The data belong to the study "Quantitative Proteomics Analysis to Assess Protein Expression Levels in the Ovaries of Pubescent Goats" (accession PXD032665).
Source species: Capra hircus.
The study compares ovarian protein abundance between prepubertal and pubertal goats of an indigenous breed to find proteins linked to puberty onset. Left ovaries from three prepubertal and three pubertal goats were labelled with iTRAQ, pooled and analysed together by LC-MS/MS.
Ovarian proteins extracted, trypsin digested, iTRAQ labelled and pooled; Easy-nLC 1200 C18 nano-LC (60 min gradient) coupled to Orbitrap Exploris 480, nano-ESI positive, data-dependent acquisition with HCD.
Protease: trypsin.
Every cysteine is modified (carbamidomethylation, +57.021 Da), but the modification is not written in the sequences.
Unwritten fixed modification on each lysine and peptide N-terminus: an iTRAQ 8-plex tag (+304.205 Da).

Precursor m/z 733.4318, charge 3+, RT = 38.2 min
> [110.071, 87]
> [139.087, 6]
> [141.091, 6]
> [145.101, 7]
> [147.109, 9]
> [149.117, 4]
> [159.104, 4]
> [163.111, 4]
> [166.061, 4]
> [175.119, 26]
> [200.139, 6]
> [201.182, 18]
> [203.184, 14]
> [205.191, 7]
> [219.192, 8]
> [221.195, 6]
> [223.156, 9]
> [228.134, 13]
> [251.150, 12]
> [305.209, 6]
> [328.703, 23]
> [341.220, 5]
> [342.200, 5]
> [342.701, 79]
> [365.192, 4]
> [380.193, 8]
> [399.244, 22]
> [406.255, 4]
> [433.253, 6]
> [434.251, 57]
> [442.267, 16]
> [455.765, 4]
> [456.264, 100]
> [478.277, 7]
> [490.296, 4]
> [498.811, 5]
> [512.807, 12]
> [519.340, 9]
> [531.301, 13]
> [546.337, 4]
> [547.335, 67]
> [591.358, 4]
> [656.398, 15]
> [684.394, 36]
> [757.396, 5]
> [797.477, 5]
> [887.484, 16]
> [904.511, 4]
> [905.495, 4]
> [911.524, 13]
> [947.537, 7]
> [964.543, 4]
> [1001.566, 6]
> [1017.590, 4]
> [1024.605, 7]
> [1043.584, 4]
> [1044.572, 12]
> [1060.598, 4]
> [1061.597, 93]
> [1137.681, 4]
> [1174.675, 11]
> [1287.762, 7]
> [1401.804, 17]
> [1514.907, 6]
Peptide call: ELHINLIPNKQDR
Assignment confidence: 0.99
Chemical formula: C83[13C]14H164N28[15N]2O27 | Calculated monoisotopic mass: 2197.2793 Da | Error: -2.6 ppm | Explained intensity: 78% | Backbone bonds with an ion: 9 of 12 | Measured neutral mass: 2197.274 Da | Order not shown by the fragments: N9-D12
Matched peaks:
> [110.071, 87] "immonium H"
> [139.087, 6] "n/a"
> [141.091, 6] "n/a"
> [145.101, 7] "n/a"
> [147.109, 9] "n/a"
> [149.117, 4] "n/a"
> [159.104, 4] "n/a"
> [163.111, 4] "n/a"
> [166.061, 4] "n/a"
> [175.119, 26] "y1+"
> [200.139, 6] "internal IN-CO"
> [201.182, 18] "n/a"
> [203.184, 14] "n/a"
> [205.191, 7] "n/a"
> [219.192, 8] "n/a"
> [221.195, 6] "n/a"
> [223.156, 9] "internal LH-CO"
> [228.134, 13] "internal IN"
> [251.150, 12] "internal LH"
> [305.209, 6] "whole tag"
> [328.703, 23] "n/a"
> [341.220, 5] "internal INL"
> [342.200, 5] "n/a"
> [342.701, 79] "b3++"
> [365.192, 4] "internal HIN"
> [380.193, 8] "n/a"
> [399.244, 22] "b4++"
> [406.255, 4] "a1+"
> [433.253, 6] "n/a"
> [434.251, 57] "b1+"
> [442.267, 16] "n/a"
> [455.765, 4] "n/a"
> [456.264, 100] "b5++"
> [478.277, 7] "internal LHIN"
> [490.296, 4] "n/a"
> [498.811, 5] "n/a"
> [512.807, 12] "b6++"
> [519.340, 9] "a2+"
> [531.301, 13] "y6++"
> [546.337, 4] "n/a"
> [547.335, 67] "b2+"
> [591.358, 4] "n/a"
> [656.398, 15] "a3+"
> [684.394, 36] "b3+"
> [757.396, 5] "n/a"
> [797.477, 5] "b4+"
> [887.484, 16] "internal PNKQD"
> [904.511, 4] "n/a"
> [905.495, 4] "n/a"
> [911.524, 13] "b5+"
> [947.537, 7] "n/a"
> [964.543, 4] "y5+"
> [1001.566, 6] "n/a"
> [1017.590, 4] "n/a"
> [1024.605, 7] "b6+"
> [1043.584, 4] "y6-H2O+"
> [1044.572, 12] "y6-NH3+"
> [1060.598, 4] "n/a"
> [1061.597, 93] "y6+"
> [1137.681, 4] "b7+"
> [1174.675, 11] "y7+"
> [1287.762, 7] "y8+"
> [1401.804, 17] "y9+"
> [1514.907, 6] "n/a"